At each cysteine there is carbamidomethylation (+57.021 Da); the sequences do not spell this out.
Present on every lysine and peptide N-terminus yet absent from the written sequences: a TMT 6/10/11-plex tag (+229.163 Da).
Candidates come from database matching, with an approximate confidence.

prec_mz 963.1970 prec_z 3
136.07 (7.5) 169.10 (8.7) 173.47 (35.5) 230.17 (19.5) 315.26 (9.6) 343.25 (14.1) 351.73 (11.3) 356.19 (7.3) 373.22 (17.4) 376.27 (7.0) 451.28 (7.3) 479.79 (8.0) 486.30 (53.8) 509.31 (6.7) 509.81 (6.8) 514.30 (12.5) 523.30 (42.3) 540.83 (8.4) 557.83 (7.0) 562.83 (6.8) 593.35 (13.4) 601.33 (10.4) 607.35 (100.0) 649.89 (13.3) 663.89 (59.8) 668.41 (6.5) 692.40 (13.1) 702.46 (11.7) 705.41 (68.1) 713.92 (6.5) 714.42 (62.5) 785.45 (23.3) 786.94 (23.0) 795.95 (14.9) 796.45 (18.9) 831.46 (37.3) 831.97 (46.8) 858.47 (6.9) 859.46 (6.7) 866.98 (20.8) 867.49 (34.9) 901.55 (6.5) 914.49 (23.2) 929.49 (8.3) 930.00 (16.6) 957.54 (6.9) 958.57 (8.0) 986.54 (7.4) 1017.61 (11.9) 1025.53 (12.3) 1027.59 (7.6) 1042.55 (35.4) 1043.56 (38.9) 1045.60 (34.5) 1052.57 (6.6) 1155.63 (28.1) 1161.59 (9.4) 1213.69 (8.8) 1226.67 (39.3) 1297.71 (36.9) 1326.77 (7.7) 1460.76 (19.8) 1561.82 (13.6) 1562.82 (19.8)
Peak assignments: 373.22 y3 | 486.30 y4 | 601.33 y5 | 714.42 y6 | 785.45 y7 | 914.49 y8 | 1042.55 y9 | 1155.63 y10 | 1226.67 y11 | 1297.71 y12 | 1460.76 y13 | 1561.82 y14 | 702.46 b2 | 351.73 b2 2+ | 901.55 b5 | 451.28 b5 2+ | 958.57 b6 | 479.79 b6 2+ | 1045.60 b7 | 523.30 b7 2+ | 1213.69 b9 | 607.35 b9 2+ | 1326.77 b10 | 663.89 b10 2+ | 795.95 b12 2+ | 831.46 b13 2+ | 866.98 b14 2+ | 356.19 y3-NH3 | 1025.53 y9-NH3 | 1027.59 b7-H2O | 514.30 b7-H2O 2+ | 562.83 b8-H2O 2+ | 705.41 b11-H2O 2+ | 786.94 b12-H2O 2+ | 858.47 b14-NH3 2+ | 1043.56 b17-NH3 2+ | 1017.61 a7 | 169.10 internal PA | 136.07 imm. Y | 230.17 cleaved tag | 796.45 b12 2+ iso1 | 831.97 b13 2+ iso1 | 867.49 b14 2+ iso1 | 1562.82 y14 iso1
Interpretation: KDAGAGSPALTYAALQEALDLPTR (almost certain)
Modified residues: only the fixed ones
Calculated monoisotopic mass: 2886.5857 Da
Mass error: -5.7 ppm
Cleavages seen: 17 of 23
Precursor neutral mass: 2886.569 Da
Order not fixed by the main ion series: K1-D2, A3-A5, P8-A9, P22-R24

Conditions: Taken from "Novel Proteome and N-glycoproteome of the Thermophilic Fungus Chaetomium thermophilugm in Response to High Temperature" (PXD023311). The sample originates from Thermochaetoides thermophila. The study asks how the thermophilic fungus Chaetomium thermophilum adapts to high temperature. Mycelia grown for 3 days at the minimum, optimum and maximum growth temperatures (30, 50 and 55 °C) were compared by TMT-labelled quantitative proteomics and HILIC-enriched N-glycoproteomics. Experimental condition: strain: CGMCC 3.17990; material: mycelium; medium: CCM medium; time: 3 days growth; temperature: 30, 50 and 55 °C mixed in one TMT set; fraction: 11. Protein digestion was performed with trypsin. Instrument = Q Exactive Plus; fragmentation = HCD.